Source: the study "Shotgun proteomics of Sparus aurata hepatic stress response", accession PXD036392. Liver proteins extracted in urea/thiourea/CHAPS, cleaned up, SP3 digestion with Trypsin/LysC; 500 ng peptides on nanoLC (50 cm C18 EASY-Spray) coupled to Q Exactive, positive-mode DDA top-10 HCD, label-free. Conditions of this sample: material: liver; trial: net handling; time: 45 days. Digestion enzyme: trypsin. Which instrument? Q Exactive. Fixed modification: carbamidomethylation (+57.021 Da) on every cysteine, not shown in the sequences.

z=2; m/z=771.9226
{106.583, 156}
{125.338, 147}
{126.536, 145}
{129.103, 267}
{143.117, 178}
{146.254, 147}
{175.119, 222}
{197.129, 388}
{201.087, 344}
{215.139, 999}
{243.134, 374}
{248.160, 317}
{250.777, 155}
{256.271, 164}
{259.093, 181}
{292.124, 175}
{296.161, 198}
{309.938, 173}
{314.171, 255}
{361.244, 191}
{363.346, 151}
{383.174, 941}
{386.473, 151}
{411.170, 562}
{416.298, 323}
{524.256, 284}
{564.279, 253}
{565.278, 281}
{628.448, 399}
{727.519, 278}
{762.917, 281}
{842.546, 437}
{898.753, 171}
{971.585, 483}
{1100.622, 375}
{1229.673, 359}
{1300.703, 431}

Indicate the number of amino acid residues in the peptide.
13 amino acid residues.

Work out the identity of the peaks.
215.139 -> a2; 971.585 -> y8; 842.546 -> y7; 1300.703 -> y11; 628.448 -> y5; 1100.622 -> y9; 243.134 -> b2; 1229.673 -> y10; 201.087 -> int AE; 416.298 -> y3; 762.917 -> precursor-H2O²⁺; 727.519 -> y6; 129.103 -> y1-H2O; 314.171 -> b3; 296.161 -> b3-H2O; 259.093 -> int EE

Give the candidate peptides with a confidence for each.
EIAEEEDVLVLRK
Confidence: 0.99

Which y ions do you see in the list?
y3, y5, y6, y7, y8, y9, y10 and y11.

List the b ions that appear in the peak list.
b2 and b3.

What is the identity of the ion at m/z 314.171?
That peak, m/z 314.171, is b3: the first 3 residues (EIA), charge 1+.

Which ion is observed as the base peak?
m/z 215.139 is a2: the first 2 residues (EI), charge 1+, minus CO.